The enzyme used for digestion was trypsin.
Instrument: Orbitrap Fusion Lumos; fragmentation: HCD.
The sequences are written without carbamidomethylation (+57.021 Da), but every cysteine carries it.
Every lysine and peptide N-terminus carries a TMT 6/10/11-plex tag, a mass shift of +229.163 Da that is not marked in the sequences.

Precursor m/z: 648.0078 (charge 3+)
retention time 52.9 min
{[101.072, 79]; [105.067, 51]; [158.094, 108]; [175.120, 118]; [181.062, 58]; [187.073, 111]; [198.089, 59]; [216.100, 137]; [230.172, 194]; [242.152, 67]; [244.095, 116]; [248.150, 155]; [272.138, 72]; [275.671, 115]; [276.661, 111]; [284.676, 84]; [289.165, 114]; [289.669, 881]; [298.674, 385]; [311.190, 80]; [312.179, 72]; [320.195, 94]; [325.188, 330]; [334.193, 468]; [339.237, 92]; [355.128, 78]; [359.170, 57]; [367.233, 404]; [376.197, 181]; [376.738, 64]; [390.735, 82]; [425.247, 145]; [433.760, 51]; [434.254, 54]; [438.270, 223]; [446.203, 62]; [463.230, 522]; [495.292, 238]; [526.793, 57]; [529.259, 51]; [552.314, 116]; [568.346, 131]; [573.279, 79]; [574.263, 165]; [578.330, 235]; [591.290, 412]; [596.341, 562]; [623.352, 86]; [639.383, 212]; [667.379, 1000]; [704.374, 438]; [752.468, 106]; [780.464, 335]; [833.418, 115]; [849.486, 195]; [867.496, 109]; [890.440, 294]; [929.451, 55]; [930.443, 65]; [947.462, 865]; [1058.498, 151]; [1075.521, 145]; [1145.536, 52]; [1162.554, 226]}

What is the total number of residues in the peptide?
18 residues long.

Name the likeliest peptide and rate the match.
HAGTALSQGGELQSSGGR (near certain)

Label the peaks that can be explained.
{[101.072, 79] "Q immonium"; [105.067, 51] "?"; [158.094, 108] "y1-NH3+"; [175.120, 118] "y1+"; [181.062, 58] "?"; [187.073, 111] "int. GE"; [198.089, 59] "int. SQ-H2O"; [216.100, 137] "int. SQ"; [230.172, 194] "intact tag"; [242.152, 67] "int. LQ"; [244.095, 116] "int. GGE"; [248.150, 155] "b3++"; [272.138, 72] "y3-NH3+"; [275.671, 115] "?"; [276.661, 111] "?"; [284.676, 84] "?"; [289.165, 114] "y3+"; [289.669, 881] "b4-H2O++"; [298.674, 385] "b4++"; [311.190, 80] "?"; [312.179, 72] "?"; [320.195, 94] "?"; [325.188, 330] "b5-H2O++"; [334.193, 468] "b5++"; [339.237, 92] "a1+"; [355.128, 78] "?"; [359.170, 57] "y4-NH3+"; [367.233, 404] "b1+"; [376.197, 181] "y4+"; [376.738, 64] "?"; [390.735, 82] "b6++"; [425.247, 145] "b7-H2O++"; [433.760, 51] "?"; [434.254, 54] "b7++"; [438.270, 223] "b2+"; [446.203, 62] "y5-NH3+"; [463.230, 522] "y5+"; [495.292, 238] "b3+"; [526.793, 57] "b9++"; [529.259, 51] "y11-H2O++"; [552.314, 116] "?"; [568.346, 131] "a4+"; [573.279, 79] "y6-H2O+"; [574.263, 165] "y6-NH3+"; [578.330, 235] "b4-H2O+"; [591.290, 412] "y6+"; [596.341, 562] "b4+"; [623.352, 86] "?"; [639.383, 212] "a5+"; [667.379, 1000] "b5+"; [704.374, 438] "y7+"; [752.468, 106] "a6+"; [780.464, 335] "b6+"; [833.418, 115] "y8+"; [849.486, 195] "b7-H2O+"; [867.496, 109] "b7+"; [890.440, 294] "y9+"; [929.451, 55] "y10-H2O+"; [930.443, 65] "y10-NH3+"; [947.462, 865] "y10+"; [1058.498, 151] "y11-NH3+"; [1075.521, 145] "y11+"; [1145.536, 52] "y12-NH3+"; [1162.554, 226] "y12+"}

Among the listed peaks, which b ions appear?
b1, b2, b3, b4, b5, b6, b7 and b9.

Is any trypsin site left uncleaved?
None present.

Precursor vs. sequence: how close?
Calculated m/z 648.0028 implies an error of +7.6 ppm.

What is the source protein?
Phosphoribosylamine--glycine ligase (purD, B8FP07), residues 361 to 378.